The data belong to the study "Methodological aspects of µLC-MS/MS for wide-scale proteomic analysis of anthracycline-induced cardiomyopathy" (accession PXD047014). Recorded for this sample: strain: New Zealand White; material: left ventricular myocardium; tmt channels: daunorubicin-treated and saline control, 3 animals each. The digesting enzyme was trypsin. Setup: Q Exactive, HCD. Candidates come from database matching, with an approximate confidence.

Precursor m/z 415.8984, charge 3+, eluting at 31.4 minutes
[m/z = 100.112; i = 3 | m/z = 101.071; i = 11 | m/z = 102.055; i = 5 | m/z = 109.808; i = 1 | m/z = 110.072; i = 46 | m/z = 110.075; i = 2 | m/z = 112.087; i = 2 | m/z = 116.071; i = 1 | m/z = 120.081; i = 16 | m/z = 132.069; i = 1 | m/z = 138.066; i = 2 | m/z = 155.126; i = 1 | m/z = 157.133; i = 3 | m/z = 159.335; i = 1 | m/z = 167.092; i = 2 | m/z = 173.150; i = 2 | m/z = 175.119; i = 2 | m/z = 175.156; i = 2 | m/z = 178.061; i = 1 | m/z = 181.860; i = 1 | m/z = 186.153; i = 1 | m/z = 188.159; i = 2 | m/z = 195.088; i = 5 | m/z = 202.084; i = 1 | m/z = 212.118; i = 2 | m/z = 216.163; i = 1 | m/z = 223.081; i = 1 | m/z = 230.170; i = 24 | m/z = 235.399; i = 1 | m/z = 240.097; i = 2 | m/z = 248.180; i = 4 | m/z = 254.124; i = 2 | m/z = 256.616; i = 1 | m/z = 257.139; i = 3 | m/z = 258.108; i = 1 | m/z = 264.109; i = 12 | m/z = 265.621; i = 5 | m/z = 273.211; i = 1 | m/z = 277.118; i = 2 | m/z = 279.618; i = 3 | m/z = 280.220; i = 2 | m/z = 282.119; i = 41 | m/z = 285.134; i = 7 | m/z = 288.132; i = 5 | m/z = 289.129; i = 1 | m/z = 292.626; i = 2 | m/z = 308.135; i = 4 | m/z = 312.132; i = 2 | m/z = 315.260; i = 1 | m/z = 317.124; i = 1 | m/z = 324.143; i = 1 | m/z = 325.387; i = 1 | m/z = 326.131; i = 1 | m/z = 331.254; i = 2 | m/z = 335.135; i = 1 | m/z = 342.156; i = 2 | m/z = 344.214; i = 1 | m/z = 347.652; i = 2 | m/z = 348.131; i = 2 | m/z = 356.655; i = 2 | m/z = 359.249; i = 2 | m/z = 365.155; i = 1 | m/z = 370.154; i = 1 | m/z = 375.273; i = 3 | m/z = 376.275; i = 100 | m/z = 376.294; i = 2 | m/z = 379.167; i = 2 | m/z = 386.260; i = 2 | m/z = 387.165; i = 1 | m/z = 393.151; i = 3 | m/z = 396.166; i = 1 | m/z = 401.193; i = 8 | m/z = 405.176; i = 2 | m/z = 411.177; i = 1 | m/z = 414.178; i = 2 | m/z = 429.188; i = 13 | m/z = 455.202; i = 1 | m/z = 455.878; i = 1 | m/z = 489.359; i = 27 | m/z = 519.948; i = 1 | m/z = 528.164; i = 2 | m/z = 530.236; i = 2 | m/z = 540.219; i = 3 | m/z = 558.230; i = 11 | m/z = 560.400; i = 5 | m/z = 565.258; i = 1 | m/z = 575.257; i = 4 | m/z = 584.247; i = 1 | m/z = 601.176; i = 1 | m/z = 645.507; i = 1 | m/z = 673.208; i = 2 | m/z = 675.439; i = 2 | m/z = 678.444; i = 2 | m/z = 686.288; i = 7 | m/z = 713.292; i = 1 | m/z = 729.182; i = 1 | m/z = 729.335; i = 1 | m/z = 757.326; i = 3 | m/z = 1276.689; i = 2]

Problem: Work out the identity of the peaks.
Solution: {"376.28": "y1", "489.36": "y2", "560.40": "y3", "282.12": "b3", "429.19": "b4", "558.23": "b5", "279.62": "b5++", "686.29": "b6", "757.33": "b7", "379.17": "b7++", "359.25": "y1-NH3", "264.11": "b3-H2O", "411.18": "b4-H2O", "540.22": "b5-H2O", "335.14": "b6-NH3++", "254.12": "a3", "401.19": "a4", "530.24": "a5", "729.34": "a7", "167.09": "GH-CO internal", "195.09": "GH internal", "240.10": "EQ-H2O internal", "257.14": "HF-CO internal", "258.11": "EQ internal", "277.12": "FE internal", "285.13": "HF internal", "342.16": "GHF internal", "387.17": "FEQ-H2O internal", "396.17": "HFE-H2O internal", "405.18": "FEQ internal", "414.18": "HFE internal", "101.07": "imm(Q)", "102.06": "imm(E)", "110.07": "imm(H)", "120.08": "imm(F)", "230.17": "intact tag"}

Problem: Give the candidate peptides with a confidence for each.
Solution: {"SGHFEQAIK(tmt)": "99%"}